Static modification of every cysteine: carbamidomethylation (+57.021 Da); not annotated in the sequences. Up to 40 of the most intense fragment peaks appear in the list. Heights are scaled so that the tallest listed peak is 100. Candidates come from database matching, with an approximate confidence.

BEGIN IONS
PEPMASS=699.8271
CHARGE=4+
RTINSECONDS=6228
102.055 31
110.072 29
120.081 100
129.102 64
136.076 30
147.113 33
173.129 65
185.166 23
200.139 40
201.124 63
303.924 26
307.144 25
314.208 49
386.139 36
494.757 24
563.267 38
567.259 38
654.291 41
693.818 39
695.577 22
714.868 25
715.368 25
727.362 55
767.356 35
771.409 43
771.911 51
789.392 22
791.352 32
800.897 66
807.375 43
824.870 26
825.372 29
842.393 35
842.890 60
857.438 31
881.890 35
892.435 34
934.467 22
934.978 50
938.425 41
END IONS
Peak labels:
mz,ion
102.055,a1
110.072,immonium H
120.081,immonium F
129.102,y1-H2O
136.076,immonium Y
147.113,y1
307.144,y2
567.259,y4
654.291,y5
693.818,y11++
767.356,y12++
791.352,y6
824.870,y13++
825.372,y13++ isotope
881.890,y14++
938.425,y7
Interpretation: EGKDKDFTLNDFGFMIFHSPYCK
Match confidence: 90%
Modifications: only the fixed ones
Explained intensity: 40%
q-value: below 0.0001
Taxon: Mus musculus
Measured neutral mass: 2795.279 Da

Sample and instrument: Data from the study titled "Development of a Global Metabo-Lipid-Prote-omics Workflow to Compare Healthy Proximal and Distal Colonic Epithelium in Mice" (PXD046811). Source organism: Mus musculus. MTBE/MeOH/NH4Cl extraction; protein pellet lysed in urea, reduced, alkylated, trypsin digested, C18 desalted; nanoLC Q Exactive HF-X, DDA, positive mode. Experimental condition: genotype: wild type; health: healthy. The sample was digested using trypsin. Instrument used: Q Exactive HF-X. Fragmentation used: HCD.